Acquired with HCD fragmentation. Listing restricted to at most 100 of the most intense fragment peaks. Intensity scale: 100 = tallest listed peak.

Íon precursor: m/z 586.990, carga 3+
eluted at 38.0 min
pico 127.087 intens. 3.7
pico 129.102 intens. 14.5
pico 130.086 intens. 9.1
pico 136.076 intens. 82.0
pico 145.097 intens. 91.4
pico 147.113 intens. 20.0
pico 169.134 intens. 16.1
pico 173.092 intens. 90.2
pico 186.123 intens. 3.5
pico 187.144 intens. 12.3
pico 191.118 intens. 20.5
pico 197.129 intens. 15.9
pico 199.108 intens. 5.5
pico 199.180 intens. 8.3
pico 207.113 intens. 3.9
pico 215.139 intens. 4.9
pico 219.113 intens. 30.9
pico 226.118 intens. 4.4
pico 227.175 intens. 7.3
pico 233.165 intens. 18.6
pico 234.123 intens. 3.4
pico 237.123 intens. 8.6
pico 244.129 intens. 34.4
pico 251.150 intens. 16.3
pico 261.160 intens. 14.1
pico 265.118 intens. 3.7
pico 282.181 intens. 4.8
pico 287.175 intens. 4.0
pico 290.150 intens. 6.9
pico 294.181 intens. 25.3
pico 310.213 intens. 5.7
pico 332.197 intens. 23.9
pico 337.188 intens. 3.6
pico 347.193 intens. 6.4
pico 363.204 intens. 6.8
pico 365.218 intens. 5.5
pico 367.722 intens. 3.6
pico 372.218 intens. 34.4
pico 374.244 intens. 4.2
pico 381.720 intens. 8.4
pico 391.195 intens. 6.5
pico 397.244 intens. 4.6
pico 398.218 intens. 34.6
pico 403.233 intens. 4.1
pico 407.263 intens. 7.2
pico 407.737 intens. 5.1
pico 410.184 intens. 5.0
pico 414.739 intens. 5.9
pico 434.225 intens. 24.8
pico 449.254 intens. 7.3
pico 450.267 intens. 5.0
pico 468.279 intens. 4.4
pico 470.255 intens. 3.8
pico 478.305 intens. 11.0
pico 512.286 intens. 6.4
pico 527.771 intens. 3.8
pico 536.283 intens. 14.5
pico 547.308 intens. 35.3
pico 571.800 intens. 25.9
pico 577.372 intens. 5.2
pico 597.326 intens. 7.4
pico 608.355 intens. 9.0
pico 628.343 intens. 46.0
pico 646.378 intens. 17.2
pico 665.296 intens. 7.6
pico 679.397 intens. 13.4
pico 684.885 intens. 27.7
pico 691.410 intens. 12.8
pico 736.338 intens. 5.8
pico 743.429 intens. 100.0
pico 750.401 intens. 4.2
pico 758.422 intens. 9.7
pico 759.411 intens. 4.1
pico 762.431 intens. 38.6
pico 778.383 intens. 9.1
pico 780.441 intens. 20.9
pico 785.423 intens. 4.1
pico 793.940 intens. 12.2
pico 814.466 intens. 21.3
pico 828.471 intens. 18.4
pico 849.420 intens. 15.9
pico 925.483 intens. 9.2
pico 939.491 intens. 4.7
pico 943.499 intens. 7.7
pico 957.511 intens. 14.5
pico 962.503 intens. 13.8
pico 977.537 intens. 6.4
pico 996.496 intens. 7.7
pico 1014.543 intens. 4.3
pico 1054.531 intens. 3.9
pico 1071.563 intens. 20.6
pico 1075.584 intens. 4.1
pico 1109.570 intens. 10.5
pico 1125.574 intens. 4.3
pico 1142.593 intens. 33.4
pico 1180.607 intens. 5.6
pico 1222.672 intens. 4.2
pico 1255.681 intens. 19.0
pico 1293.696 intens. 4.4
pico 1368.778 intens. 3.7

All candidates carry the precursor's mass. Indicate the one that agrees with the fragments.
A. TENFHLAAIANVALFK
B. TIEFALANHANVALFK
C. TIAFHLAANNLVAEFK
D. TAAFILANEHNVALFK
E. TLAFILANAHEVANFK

Option D.

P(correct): 0.99
Fragment annotation: 147.11 [y1] | 294.18 [y2] | 407.26 [y3] | 478.31 [y4] | 577.37 [y5] | 691.41 [y6] | 828.47 [y7] | 414.74 [y7++] | 957.51 [y8] | 1071.56 [y9] | 536.28 [y9++] | 1142.59 [y10] | 571.80 [y10++] | 1255.68 [y11] | 628.34 [y11++] | 1368.78 [y12] | 684.89 [y12++] | 758.42 [y13++] | 793.94 [y14++] | 173.09 [b2] | 244.13 [b3] | 391.20 [b4] | 129.10 [y1-H2O] | 130.09 [y1-NH3] | 939.49 [y8-H2O] | 470.26 [y8-H2O++] | 1054.53 [y9-NH3] | 527.77 [y9-NH3++] | 1125.57 [y10-NH3] | 226.12 [b3-H2O] | 785.42 [b8-NH3] | 145.10 [a2] | 363.20 [a4] | 290.15 [int(AAF)] | 332.20 [int(AFI)] | 374.24 [int(FIL)] | 403.23 [int(AAFI)]